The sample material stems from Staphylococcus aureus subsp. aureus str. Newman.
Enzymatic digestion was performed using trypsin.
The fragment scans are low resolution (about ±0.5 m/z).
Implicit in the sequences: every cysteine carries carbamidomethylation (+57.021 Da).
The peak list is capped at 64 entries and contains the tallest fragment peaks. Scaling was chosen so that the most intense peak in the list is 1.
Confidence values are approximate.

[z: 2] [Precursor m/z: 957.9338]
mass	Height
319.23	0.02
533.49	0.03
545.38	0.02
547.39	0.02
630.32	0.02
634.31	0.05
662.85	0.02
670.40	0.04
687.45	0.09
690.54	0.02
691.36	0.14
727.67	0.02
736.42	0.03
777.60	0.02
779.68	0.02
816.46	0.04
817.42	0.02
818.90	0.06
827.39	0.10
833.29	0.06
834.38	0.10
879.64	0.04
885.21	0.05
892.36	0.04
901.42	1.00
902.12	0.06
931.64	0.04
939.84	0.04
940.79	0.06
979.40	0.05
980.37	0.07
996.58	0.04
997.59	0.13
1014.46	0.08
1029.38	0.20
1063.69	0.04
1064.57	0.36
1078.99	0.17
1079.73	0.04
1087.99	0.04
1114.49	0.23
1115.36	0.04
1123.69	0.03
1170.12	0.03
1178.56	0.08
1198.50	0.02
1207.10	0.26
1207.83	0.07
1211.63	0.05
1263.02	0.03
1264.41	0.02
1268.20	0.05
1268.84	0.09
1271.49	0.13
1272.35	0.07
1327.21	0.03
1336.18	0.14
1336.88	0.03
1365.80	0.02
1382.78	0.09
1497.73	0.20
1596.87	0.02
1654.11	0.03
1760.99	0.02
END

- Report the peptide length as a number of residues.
  A total of 17 residues.

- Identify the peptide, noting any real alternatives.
  NFGVDNGFYPLGSCTMK(+8.01) (99%)

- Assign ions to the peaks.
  [(319.23, "b3+"), (547.39, "y4+"), (630.32, "b6-NH3+"), (634.31, "y5+"), (687.45, "b7-NH3+"), (691.36, "y6+"), (827.39, "y15++"), (834.38, "b8-NH3+"), (901.42, "y8+"), (996.58, "b9-H2O+"), (997.59, "b9-NH3+"), (1014.46, "b9+"), (1064.57, "y9+"), (1211.63, "y10+"), (1268.84, "y11+"), (1382.78, "y12+"), (1497.73, "y13+"), (1596.87, "y14+"), (1760.99, "b16+")]

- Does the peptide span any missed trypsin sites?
  No missed sites.